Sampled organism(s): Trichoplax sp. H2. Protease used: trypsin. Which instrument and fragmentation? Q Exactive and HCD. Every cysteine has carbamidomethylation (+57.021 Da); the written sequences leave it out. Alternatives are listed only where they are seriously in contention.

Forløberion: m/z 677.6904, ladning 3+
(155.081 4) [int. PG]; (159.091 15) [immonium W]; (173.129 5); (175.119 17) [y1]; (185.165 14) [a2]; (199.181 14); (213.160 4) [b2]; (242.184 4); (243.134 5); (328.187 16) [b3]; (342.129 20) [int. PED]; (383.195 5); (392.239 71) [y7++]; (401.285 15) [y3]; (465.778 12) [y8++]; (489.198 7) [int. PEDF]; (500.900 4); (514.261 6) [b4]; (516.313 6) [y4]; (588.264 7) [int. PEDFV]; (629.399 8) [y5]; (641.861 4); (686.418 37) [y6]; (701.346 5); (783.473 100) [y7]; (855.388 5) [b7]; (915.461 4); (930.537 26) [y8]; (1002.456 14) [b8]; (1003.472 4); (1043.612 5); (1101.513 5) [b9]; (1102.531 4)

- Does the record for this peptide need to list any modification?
  None to report.

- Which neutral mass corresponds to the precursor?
  Take the m/z, subtract 1.00728, multiply what remains by 3, and you get 2030.049 Da.

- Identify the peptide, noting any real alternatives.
  VLDWPEDFVFPGLDILR
Estimated confidence: confident, 99%

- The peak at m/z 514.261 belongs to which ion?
  It is b4 at m/z 514.261: the first 4 residues (VLDW), charge 1+.

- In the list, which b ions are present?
  b2, b3, b4, b7, b8 and b9.